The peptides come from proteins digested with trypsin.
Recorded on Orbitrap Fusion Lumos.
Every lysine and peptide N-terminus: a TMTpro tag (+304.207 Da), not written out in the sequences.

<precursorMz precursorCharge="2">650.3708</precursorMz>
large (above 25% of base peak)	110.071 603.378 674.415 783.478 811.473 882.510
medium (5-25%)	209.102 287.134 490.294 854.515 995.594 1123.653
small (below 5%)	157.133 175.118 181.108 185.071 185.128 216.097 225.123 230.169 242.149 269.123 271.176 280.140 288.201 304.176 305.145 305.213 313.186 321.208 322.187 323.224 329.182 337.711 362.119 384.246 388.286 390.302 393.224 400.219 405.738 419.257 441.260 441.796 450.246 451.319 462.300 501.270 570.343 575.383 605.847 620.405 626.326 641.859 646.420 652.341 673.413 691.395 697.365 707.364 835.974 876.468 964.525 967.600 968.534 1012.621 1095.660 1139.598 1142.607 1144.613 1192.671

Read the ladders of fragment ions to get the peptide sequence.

The uncharged mass of the precursor at m/z 650.3708 (2+) is 1298.727 Da.

y ladder, read from the C-terminal end, beginning with water plus a proton (19.018):
y 305.145: +286.127 = unidentified residues
y 626.326: +321.181 = unidentified residues
y 697.365: +71.039 = A
MH+ minus the last y ion: 602.37 = unidentified residues

From the N-terminus, the b series, with one proton (1.007) as its origin:
b1 419.257: +418.250 = N with the terminal +304.21
b2 490.294: +71.037 = A
b3 603.378: +113.084 = L/I
b4 674.415: +71.037 = A
b5 811.473: +137.058 = H
b6 882.510: +71.037 = A
b7 995.594: +113.084 = L/I
b8 1123.653: +128.059 = Q
The last b ion falls 158.07 short of MH+ minus water, which corresponds to a gap that may be A + S, or G + T (this step gives no order)

Sequence with mass gaps: NALAHALQ[158.07 Da]. L = Leu or Ile.

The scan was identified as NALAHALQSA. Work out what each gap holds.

The gap of 158.07 is SA, calculated 158.069.
Calculated mass 1298.727 Da; observed 1298.727 Da.

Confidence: firm
Matched peaks: 110.071 [imm H], 157.133 [internal AL-CO], 181.108 [internal AH-CO], 185.128 [internal AL], 209.102 [internal AH], 216.097 [internal QS], 242.149 [internal LQ], 280.140 [internal AHA], 287.134 [y3-H2O], 305.145 [y3], 305.213 [cleaved tag], 313.186 [internal ALQ], 322.187 [internal LAH], 329.182 [internal LQS], 393.224 [internal ALAH], 400.219 [y4-H2O], 419.257 [b1], 450.246 [internal HALQ], 462.300 [a2], 490.294 [b2], 575.383 [a3], 603.378 [b3], 605.847 [b9++], 626.326 [y6], 641.859 [precursor-NH3++], 646.420 [a4], 674.415 [b4], 697.365 [y7], 783.478 [a5], 811.473 [b5], 854.515 [a6], 882.510 [b6], 967.600 [a7], 995.594 [b7], 1095.660 [a8], 1123.653 [b8], 1192.671 [b9-H2O]